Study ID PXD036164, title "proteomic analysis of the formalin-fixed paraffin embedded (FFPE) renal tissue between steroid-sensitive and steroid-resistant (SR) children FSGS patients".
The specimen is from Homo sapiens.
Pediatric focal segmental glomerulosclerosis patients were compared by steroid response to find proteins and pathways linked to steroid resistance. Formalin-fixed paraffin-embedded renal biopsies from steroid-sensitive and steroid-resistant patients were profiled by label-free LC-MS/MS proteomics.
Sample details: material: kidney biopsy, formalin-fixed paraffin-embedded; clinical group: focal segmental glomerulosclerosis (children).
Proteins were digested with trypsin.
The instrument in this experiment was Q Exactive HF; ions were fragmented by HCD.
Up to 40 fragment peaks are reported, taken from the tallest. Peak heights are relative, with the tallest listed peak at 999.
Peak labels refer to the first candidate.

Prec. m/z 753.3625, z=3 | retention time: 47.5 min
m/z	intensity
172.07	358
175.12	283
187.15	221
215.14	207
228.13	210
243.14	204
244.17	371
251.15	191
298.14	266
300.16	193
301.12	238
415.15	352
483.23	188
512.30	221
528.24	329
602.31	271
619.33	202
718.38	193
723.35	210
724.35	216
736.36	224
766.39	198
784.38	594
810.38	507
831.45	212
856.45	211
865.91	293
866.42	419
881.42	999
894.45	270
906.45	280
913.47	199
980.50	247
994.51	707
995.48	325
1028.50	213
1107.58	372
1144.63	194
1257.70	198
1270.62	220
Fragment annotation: {"y(13)++": 784.38, "y(14)++ isotope": 866.42, "y(2)": 244.17, "b(2)": 172.07, "b(5)": 528.24, "y(14)++": 865.91, "y(5)-NH3": 602.31, "b(3)": 301.12, "y(10)": 1270.62, "y(8)": 1028.50, "y(5)": 619.33, "y(7)": 913.47, "y(6)": 766.39}
Top hit: [+57.0215]-GGENIYPAELEDFFHTHPK
Estimated confidence: 0.70